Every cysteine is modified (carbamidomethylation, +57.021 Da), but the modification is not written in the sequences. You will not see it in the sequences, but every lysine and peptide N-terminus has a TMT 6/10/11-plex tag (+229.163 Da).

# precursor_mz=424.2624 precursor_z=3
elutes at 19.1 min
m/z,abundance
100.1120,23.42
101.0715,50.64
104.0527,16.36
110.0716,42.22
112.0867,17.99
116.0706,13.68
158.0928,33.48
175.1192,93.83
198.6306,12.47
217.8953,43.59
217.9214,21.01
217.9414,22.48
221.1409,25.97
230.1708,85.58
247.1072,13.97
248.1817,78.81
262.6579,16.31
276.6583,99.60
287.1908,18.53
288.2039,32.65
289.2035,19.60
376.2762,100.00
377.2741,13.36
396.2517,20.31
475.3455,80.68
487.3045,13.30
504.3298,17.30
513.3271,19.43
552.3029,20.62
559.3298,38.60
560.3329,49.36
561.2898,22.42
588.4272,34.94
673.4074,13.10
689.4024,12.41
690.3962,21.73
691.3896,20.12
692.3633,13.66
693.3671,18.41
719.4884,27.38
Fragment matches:
y1+ 376.2762
y2+ 475.3455
y3+ 588.4272
b1+ 287.1908
b3+ 552.3029
b3++ 276.6583
a2+ 396.2517
imm. Q 101.0715
imm. M 104.0527
imm. H 110.0716
whole tag 230.1708
Top hit: GHQMLVK
Assignment confidence: 90%
Modified residues: only the fixed ones | Monoisotopic mass: 1269.7633 Da | Error: +1.6 ppm | Matched intensity: 43% | Protein match: Calcium homeostasis endoplasmic reticulum protein (Cherp, D3ZAX5) | Position in protein: 858-864

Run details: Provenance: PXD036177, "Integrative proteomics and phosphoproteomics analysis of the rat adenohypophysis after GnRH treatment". Biological source: Rattus norvegicus. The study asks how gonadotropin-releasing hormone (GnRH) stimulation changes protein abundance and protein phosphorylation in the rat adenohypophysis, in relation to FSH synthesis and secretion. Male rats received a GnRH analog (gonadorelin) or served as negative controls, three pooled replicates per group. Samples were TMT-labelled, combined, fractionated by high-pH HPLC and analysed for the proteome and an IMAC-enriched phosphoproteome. Conditions of this sample: material: adenohypophysis; multiplexed conditions: negative control and GnRH (gonadorelin) treated. Protease for the digest: trypsin. The peptide ions were fragmented by HCD; the mass spectrometer was Q Exactive HF.